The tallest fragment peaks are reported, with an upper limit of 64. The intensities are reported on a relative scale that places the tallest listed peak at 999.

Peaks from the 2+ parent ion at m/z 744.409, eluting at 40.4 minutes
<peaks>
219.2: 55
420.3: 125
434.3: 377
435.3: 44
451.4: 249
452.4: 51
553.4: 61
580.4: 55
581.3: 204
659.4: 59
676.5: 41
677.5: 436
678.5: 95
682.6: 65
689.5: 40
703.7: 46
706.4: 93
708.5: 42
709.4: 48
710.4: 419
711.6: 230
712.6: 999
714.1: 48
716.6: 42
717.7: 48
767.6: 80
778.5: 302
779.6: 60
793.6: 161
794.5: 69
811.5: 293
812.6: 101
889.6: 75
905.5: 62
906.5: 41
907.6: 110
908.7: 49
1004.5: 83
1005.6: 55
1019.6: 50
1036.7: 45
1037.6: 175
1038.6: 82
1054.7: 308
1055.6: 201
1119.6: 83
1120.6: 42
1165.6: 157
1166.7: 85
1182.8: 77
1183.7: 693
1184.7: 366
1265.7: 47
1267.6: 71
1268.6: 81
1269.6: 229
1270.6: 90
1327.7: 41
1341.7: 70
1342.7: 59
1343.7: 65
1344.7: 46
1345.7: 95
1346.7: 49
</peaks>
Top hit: (+304.21)-EFETPEK(+304.21) (0.99)
Mods: an iTRAQ 8-plex tag on the N-terminus and an iTRAQ 8-plex tag on K7; Explained intensity: 50%; Backbone bonds with an ion: 6 of 6; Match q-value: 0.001; Source protein: Nucleolar protein 58 (Nop58, Q9QZ86); Residues: 31-37; Order not fixed by the main ion series: none
Ions assigned: [(451.4, "y1+"), (580.4, "y2+"), (677.5, "y3+"), (778.5, "y4+"), (907.6, "y5+"), (1054.7, "y6+"), (434.3, "b1+"), (581.3, "b2+"), (710.4, "b3+"), (811.5, "b4+"), (1037.6, "b6+"), (659.4, "y3-H2O+"), (889.6, "y5-H2O+"), (1036.7, "y6-H2O+"), (793.6, "b4-H2O+"), (1019.6, "b6-H2O+"), (553.4, "a2+"), (682.6, "a3+"), (435.3, "b1+ iso1"), (452.4, "y1+ iso1"), (678.5, "y3+ iso1"), (711.6, "b3+ iso1"), (779.6, "y4+ iso1"), (794.5, "b4-H2O+ iso1"), (812.6, "b4+ iso1"), (908.7, "y5+ iso1"), (1038.6, "b6+ iso1"), (1055.6, "y6+ iso1")]

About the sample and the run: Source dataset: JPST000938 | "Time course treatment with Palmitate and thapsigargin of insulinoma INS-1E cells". Biological source: Rattus rattus. Conditions of this sample: material: INS-1E insulinoma cells; strain: INS-1E. Proteolysis: trypsin. Setup: LTQ Orbitrap Velos, CID. Fragment masses are of low resolution, good to about 0.5 m/z.